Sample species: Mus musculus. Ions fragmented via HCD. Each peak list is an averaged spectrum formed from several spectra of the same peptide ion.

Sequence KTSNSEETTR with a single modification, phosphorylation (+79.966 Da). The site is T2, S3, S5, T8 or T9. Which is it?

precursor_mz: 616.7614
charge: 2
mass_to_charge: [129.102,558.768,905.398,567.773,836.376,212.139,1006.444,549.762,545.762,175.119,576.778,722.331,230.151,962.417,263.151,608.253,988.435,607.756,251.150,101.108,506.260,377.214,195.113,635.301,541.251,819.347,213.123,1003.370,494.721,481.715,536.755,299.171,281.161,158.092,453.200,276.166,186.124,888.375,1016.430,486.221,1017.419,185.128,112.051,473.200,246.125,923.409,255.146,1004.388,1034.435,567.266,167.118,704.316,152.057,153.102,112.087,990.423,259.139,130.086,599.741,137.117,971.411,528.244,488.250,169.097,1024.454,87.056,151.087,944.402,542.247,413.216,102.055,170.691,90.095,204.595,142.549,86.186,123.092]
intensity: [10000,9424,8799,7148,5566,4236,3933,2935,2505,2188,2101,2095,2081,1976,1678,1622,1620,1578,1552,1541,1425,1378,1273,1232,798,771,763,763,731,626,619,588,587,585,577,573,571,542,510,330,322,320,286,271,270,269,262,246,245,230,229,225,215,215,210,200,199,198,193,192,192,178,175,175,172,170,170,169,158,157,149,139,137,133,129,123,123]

S3, not T2, is consistent with b2+ at 230.151 and y8+ at 1003.370. ion(s): y6+ at 722.331 and y7+ at 836.376 | fits: S3 | does not fit: S5. For y4+ at 506.260, y6+ at 722.331 and y7+ at 836.376, S3 gives a match and placement on T8 gives none. S3 bears the modification, and the peptide is KTS[Phospho]NSEETTR.

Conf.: confident
Peak assignments:
87.056  imm(N)
101.108  a1+
102.055  imm(E)
112.087  imm(R-NH3)
158.092  y1-NH3+
175.119  y1+
212.139  b2-H2O+
213.123  b2-NH3+
230.151  b2+
259.139  y2-NH3+
276.166  y2+
299.171  b3-H3PO4+
377.214  y3+
413.216  b4-H3PO4+
453.200  y8-H3PO4++
488.250  y4-H2O+
506.260  y4+
567.773  precursor-H3PO4++
607.756  precursor-H2O++
608.253  precursor-NH3++
635.301  y5+
704.316  y6-H2O+
722.331  y6+
819.347  y7-NH3+
836.376  y7+
905.398  y8-H3PO4+
1003.370  y8+
1004.388  y8+ 13C
1006.444  y9-H3PO4+